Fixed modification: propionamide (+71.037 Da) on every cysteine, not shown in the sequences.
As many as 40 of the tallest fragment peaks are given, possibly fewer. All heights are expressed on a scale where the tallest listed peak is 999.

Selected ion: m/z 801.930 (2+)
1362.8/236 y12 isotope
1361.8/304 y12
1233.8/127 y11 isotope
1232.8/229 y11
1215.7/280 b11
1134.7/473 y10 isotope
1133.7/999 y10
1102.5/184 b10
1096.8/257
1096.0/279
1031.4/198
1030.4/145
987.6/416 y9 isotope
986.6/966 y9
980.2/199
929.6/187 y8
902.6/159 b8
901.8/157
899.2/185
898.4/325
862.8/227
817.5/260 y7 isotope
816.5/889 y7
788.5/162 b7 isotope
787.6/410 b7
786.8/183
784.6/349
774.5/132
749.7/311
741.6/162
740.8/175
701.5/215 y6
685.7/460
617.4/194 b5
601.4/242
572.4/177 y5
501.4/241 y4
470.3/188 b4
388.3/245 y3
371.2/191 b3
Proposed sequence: IQEVFGIDEAINVR - 0.99
Explained intensity: 66% | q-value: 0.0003 | Precursor neutral mass: 1601.845 Da | Residues the ladder does not order: I1-Q2, N12-R14

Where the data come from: Conditions of this sample: run type: fraction series; organism: Methanosaeta and Candidatus Velamenicoccus archaeovorus (enrichment culture); material: cells; medium: methanogenic medium with limonene as carbon source; fraction: gel slice 10. The peptides result from digestion with trypsin. Precursors were fragmented using CID; instrument: LTQ Orbitrap Velos. Fragment masses are of low resolution, good to about 0.5 m/z.